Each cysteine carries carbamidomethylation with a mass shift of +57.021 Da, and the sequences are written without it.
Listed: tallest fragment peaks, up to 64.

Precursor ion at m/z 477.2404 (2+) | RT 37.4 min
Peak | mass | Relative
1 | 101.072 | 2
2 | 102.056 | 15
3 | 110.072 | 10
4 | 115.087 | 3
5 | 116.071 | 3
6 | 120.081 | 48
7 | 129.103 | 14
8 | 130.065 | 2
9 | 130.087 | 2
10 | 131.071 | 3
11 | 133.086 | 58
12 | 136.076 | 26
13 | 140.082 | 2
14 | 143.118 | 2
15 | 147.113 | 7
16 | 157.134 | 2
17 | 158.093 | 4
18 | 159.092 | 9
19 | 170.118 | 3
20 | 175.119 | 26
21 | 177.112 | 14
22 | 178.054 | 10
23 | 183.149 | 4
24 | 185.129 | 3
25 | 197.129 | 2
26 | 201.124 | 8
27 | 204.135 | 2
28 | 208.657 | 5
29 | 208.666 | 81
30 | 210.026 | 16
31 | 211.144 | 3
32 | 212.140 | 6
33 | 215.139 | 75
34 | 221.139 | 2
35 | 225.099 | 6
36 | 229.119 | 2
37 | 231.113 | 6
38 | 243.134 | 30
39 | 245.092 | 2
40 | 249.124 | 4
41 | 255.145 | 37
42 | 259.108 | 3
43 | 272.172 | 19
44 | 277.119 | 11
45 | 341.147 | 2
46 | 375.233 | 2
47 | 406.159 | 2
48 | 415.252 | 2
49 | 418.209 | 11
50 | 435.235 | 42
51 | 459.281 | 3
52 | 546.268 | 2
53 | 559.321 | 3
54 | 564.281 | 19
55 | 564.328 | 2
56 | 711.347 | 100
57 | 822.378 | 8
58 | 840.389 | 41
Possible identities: {"IEFEYPR": "99%"}
Modified residues: none | Error: +0.9 ppm | Share of listed intensity explained: 63% | Cleavages seen: 6 of 6 | Precursor neutral mass: 952.466 Da | Order not shown by the fragments: none
Fragment annotation: 102.056: imm E | 120.081: imm F | 136.076: imm Y | 158.093: y1-NH3+ | 175.119: y1+ | 215.139: a2+ | 243.134: b2+ | 249.124: int EF-CO | 255.145: y2-NH3+ | 259.108: int EF-H2O | 272.172: y2+ | 277.119: int EF | 406.159: int EFE | 418.209: y3-NH3+ | 435.235: y3+ | 546.268: y4-H2O+ | 564.281: y4+ | 711.347: y5+ | 822.378: y6-H2O+ | 840.389: y6+

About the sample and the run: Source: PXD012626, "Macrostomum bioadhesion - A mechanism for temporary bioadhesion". Sample organism: Macrostomum lignano. Recorded for this sample: strain: DV1; material: tail tissue; extract: deglycosylated. Proteins were proteolysed with trypsin. Instrument and fragmentation method: Q Exactive, HCD.